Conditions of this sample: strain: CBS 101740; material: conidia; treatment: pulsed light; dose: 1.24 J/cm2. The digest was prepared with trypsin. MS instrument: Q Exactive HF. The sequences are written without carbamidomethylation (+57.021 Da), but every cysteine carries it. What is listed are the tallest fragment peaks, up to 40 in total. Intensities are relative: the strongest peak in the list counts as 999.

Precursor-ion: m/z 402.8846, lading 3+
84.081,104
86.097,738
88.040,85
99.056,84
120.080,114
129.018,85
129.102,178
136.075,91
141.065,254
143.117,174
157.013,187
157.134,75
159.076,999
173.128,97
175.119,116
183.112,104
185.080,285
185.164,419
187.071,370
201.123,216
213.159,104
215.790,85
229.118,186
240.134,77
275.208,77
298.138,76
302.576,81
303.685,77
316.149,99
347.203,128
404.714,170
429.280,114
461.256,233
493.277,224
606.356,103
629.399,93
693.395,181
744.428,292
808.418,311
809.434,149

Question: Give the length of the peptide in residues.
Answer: 11 amino acid residues.

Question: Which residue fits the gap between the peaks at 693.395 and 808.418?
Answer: Gap 115.023: aspartate (D), residue mass 115.027.

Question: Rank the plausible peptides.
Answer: DAVLDSLAM[+15.9949]KK
Probability: 99%
Runners-up: none in contention

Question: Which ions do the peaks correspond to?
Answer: y2 +KK = 275.208 | y4 +AM[+15.9949] = 493.277 | y5 +L = 606.356 | y5 2+ = 303.685 | y6 +S = 693.395 | y6 2+ = 347.203 | y7 +D = 808.418 | y7 2+ = 404.714 | y8 2+ +L = 461.256 | b2 +DA = 187.071 | y1-H2O = 129.102 | y4-CH4SO = 429.280 | y6-CH4SO = 629.399 | a1 = 88.040 | a2 = 159.076 | SL-CO internal = 173.128 | SL-H2O internal = 183.112 | VL-CO internal = 185.164 | SL internal = 201.123 | VL internal = 213.159 | LD internal = 229.118 | LDS-H2O internal = 298.138 | LDS internal = 316.149 | imm. K-NH3 = 84.081 | imm. L/I = 86.097

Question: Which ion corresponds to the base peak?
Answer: m/z 159.076 represents a2, namely the first 2 residues (DA), charge 1+, minus CO.

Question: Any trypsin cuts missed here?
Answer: Number missed: 1, directly after K10.